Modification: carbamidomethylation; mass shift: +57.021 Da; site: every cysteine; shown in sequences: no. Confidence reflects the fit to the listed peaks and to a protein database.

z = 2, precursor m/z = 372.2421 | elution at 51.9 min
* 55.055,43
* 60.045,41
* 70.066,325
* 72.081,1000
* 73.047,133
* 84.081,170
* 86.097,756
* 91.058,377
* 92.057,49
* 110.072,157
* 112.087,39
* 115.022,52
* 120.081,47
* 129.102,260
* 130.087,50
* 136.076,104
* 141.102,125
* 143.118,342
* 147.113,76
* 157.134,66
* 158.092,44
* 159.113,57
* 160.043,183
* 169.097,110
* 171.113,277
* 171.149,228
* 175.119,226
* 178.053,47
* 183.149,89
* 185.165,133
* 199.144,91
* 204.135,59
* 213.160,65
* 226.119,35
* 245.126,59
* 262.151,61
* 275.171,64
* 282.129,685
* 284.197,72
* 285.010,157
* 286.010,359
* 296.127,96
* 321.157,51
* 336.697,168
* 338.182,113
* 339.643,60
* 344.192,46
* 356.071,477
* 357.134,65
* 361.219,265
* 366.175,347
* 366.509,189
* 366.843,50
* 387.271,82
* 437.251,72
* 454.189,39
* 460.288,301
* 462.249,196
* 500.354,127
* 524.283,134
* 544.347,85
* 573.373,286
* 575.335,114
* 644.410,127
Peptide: VAIVVSR
Confidence: 99%
Could also be: none
Calculated monoisotopic mass: 742.4701 Da
Matched intensity: 36%
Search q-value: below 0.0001
Species: Staphylococcus aureus
Observed mass: 742.470 Da
Annotation: {"y1": 175.12, "y2": 262.15, "y3": 361.22, "y4": 460.29, "y5": 573.37, "y6": 644.41, "b2": 171.11, "b3": 284.20, "y1-17": 158.09, "y2-17": 245.13, "y3-17": 344.19, "a2": 143.12, "immonium S": 60.05, "immonium V": 72.08, "immonium L/I": 86.10, "immonium R-17": 112.09}

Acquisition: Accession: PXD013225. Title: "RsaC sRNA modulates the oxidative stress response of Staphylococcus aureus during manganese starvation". Organism(s): Staphylococcus aureus. Sample conditions: material: cytoplasmic proteins; method: label-free nanoLC-MS/MS. Peptides were produced with trypsin as the protease.